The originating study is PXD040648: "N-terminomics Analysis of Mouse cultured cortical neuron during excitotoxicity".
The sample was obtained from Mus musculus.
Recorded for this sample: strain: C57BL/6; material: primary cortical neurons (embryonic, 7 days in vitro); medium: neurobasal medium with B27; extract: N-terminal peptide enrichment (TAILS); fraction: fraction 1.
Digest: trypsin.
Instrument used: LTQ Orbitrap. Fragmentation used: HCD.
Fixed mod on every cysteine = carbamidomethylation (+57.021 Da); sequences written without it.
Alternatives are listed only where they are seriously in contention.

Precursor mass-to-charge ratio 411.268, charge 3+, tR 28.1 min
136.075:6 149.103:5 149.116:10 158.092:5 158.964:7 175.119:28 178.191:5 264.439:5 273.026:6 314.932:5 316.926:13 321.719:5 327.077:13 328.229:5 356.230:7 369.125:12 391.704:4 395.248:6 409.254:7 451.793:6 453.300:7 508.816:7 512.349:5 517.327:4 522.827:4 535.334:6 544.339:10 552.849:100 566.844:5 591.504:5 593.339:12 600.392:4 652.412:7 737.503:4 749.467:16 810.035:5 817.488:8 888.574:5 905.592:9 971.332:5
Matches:
#1 [+28.0313]-VAQK[+28.0313]K[+28.0313]ASFLR, 90%
Share of listed intensity explained: 54%
Cleavages seen: 6 of 9
Measured neutral mass: 1230.782 Da
Order not fixed by the main ion series: A6-L9
Fragment ions:
- 175.119: y1
- 593.339: y5
- 749.467: y6
- 905.592: y7
- 453.300: y7(2+)
- 517.327: y8(2+)
- 552.849: y9(2+)
- 158.092: y1-NH3
- 888.574: y7-NH3
- 508.816: y8-NH3(2+)
- 544.339: y9-NH3(2+)
- 356.230: internal-AQK[+28.0313]